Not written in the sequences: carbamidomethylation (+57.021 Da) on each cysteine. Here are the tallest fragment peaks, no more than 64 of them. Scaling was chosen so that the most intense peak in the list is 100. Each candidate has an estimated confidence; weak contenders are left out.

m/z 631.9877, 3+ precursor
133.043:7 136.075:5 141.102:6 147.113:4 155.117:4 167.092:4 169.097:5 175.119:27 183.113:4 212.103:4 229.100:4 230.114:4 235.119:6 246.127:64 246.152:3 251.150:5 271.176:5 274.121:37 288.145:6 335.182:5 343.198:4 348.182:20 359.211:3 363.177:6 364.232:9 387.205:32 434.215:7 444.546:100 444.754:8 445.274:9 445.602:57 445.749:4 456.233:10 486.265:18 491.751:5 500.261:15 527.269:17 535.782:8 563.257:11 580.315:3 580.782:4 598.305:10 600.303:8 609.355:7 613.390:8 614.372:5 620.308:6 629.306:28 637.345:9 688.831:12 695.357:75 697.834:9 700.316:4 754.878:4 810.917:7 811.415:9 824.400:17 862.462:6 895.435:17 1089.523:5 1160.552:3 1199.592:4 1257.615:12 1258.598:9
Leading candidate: CLLLHPAGHAEPAAGSHR (prob. 0.99)
Mods: only the fixed ones
Calculated mass: 1892.9428 Da
Explained intensity: 65%
Bond coverage: 14 of 17
Protein: ATPase WRNIP1 (WRNIP1, Q96S55)
Protein's organism: Homo sapiens
Stretches of unproven order: C1-L2, G15-H17
Fragment ions: 175.119 (y1+), 456.233 (y4+), 527.269 (y5+), 598.305 (y6+), 695.357 (y7+), 348.182 (y7++), 824.400 (y8+), 895.435 (y9+), 1089.523 (y11+), 1160.552 (y12+), 580.782 (y12++), 1257.615 (y13+), 629.306 (y13++), 697.834 (y14++), 810.917 (y16++), 274.121 (b2+), 387.205 (b3+), 637.345 (b5+), 862.462 (b8+), 500.261 (b9++), 535.782 (b10++), 1199.592 (b11+), 600.303 (b11++), 620.308 (y13-H2O++), 688.831 (y14-H2O++), 133.043 (a1+), 246.127 (a2+), 359.211 (a3+), 609.355 (a5+), 141.102 (internal PA-CO), 169.097 (internal PA), 235.119 (internal HP), 251.150 (internal LH), 363.177 (internal HPAG), 364.232 (internal LLH), 434.215 (internal PAGHA), 563.257 (internal PAGHAE), 811.415 (y16++ 13C)

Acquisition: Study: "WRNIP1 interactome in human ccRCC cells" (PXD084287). Derived from Homo sapiens. WRNIP1 was immunoprecipitated from human clear cell renal cell carcinoma 786-O cells, treated with the proteasome inhibitor MG132, to identify its binding partners by mass spectrometry. Sample details: strain: 786-O; material: cell lysate immunoprecipitate; health: clear cell renal cell carcinoma; treatment: MG132; time: 6 h; extract: anti-WRNIP1 immunoprecipitation. Protein cleavage by trypsin. Mass spectrometer: Q Exactive HF. Fragmentation method: HCD.